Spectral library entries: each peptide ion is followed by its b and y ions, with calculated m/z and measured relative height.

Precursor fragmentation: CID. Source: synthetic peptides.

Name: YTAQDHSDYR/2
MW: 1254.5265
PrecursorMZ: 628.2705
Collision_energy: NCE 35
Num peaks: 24
265.118 2 b2
336.155 1 b3
338.182 93 y2
339.154 9 y5(2+)
396.667 1 y6(2+)
402.170 1 b7(2+)
453.209 2 y3
459.683 1 b8(2+)
460.696 2 y7(2+)
464.214 1 b4
496.215 16 y8(2+)
540.241 5 y4
541.215 1 b9(2+)
546.739 8 y9(2+)
579.241 6 b5
677.300 10 y5
716.300 4 b6
792.327 10 y6
803.332 2 b7
918.359 100 b8
920.386 7 y7
991.423 7 y8
1081.422 2 b9
1092.470 1 y9

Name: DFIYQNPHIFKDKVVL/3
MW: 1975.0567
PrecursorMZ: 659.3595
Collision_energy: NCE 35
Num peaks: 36
231.170 1 y2
263.103 10 b2
287.184 1 y5(2+)
330.239 1 y3
351.231 1 y6(2+)
376.187 7 b3
424.766 1 y7(2+)
458.334 1 y4
481.308 1 y8(2+)
508.235 1 b8(2+)
539.250 2 b4
549.837 4 y9(2+)
573.361 1 y5
598.364 4 y10(2+)
638.311 1 b10(2+)
667.309 1 b5
701.456 1 y6
702.359 1 b11(2+)
719.414 20 y12(2+)
759.872 1 b12(2+)
781.352 1 b6
800.946 100 y13(2+)
823.920 1 b13(2+)
848.524 2 y7
857.488 61 y14(2+)
873.454 2 b14(2+)
878.404 1 b7
922.988 3 b15(2+)
931.022 1 y15(2+)
961.608 1 y8
1015.463 1 b8
1098.667 1 y9
1128.547 1 b9
1195.720 1 y10
1275.616 1 b10
1309.763 1 y11

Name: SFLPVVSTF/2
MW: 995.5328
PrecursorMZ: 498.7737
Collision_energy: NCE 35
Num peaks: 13
166.086 16 y1
235.108 4 b2
348.192 9 b3
354.166 48 y3
445.245 2 b4
453.234 25 y4
544.313 11 b5
552.303 2 y5
643.381 100 b6
649.356 15 y6
730.413 2 b7
762.440 1 y7
831.461 13 b8

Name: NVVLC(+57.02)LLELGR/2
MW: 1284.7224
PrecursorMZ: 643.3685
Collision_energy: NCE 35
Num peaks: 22
214.119 16 b2
232.140 17 y2
294.179 1 y5(2+)
313.187 39 b3
345.224 32 y3
426.271 18 b4
430.737 1 y7(2+)
474.267 72 y4
487.279 1 y8(2+)
536.813 10 y9(2+)
586.302 9 b5
586.347 9 y10(2+)
587.351 26 y5
699.386 16 b6
700.435 14 y6
812.470 46 b7
860.466 60 y7
941.512 27 b8
973.550 80 y8
1054.597 39 b9
1072.618 100 y9
1111.618 13 b10

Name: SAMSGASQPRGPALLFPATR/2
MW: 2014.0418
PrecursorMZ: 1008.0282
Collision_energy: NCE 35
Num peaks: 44
290.117 1 b3
347.204 2 y3
377.149 1 b4
434.170 4 b5
444.257 53 y4
487.230 20 b10(2+)
505.208 9 b6
564.267 4 b12(2+)
591.325 43 y5
592.240 18 b7
648.383 56 y12(2+)
656.327 11 b14(2+)
704.409 34 y6
712.412 21 y13(2+)
712.869 21 b15(2+)
720.298 13 b8
786.404 9 b16(2+)
791.447 6 y15(2+)
817.351 18 b9
817.493 18 y7
863.473 18 y17(2+)
870.448 3 b18(2+)
888.530 3 y8
920.972 11 b19(2+)
928.994 8 y18(2+)
964.512 17 y19(2+)
973.452 53 b10
985.583 79 y9
1030.474 8 b11
1042.604 100 y10
1127.526 6 b12
1198.563 12 b13
1198.705 12 y11
1295.758 9 y12
1311.647 19 b14
1423.817 1 y13
1424.731 45 b15
1510.849 2 y14
1571.800 85 b16
1638.907 1 y16
1668.853 2 b17
1725.939 1 y17
1739.890 6 b18
1840.937 17 b19

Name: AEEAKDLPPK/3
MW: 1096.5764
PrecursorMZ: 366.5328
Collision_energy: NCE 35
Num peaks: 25
147.113 3 y1
171.113 7 y3(2+)
201.087 54 b2
244.166 8 y2
265.134 4 b5(2+)
285.168 2 y5(2+)
322.648 13 b6(2+)
330.130 8 b3
341.218 71 y3
349.216 31 y6(2+)
379.190 9 b7(2+)
384.734 21 y7(2+)
401.167 4 b4
427.716 5 b8(2+)
449.256 100 y8(2+)
454.302 13 y4
476.243 1 b9(2+)
513.777 32 y9(2+)
529.262 8 b5
569.329 5 y5
644.289 10 b6
697.424 1 y6
757.373 4 b7
768.461 1 y7
854.425 1 b8

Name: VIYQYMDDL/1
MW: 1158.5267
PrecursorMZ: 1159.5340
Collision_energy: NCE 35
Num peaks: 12
362.156 4 y3
376.223 3 b3
493.196 3 y4
504.282 17 b4
656.260 28 y5
667.345 42 b5
784.318 17 y6
798.385 51 b6
913.412 37 b7
947.382 45 y7
1028.439 100 b8
1060.466 1 y8

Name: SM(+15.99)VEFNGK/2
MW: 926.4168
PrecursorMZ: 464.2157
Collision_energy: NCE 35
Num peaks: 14
147.113 1 y1
204.134 4 y2
233.126 1 y4(2+)
235.075 41 b2
318.177 5 y3
334.143 15 b3
347.182 1 y6(2+)
420.700 9 y7(2+)
594.288 42 y5
610.254 3 b5
693.357 100 y6
724.297 2 b6
781.319 1 b7
840.392 1 y7

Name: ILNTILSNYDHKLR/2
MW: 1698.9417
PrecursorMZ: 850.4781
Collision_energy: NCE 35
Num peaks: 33
288.203 5 y2
341.218 4 b3
416.298 8 y3
442.266 15 b4
473.249 1 y7(2+)
516.765 1 y8(2+)
553.357 73 y4
555.350 14 b5
573.307 4 y9(2+)
629.849 5 y10(2+)
642.833 1 b11(2+)
668.384 17 y5
668.434 17 b6
680.373 6 y11(2+)
706.880 3 b12(2+)
737.394 40 y12(2+)
755.466 2 b7
763.422 1 b13(2+)
793.936 8 y13(2+)
831.447 15 y6
869.509 2 b8
945.490 23 y7
1032.522 84 y8
1032.572 84 b9
1145.606 100 y9
1147.599 29 b10
1258.690 16 y10
1284.658 5 b11
1359.738 5 y11
1412.753 7 b12
1473.781 4 y12
1525.837 4 b13
1586.865 1 y13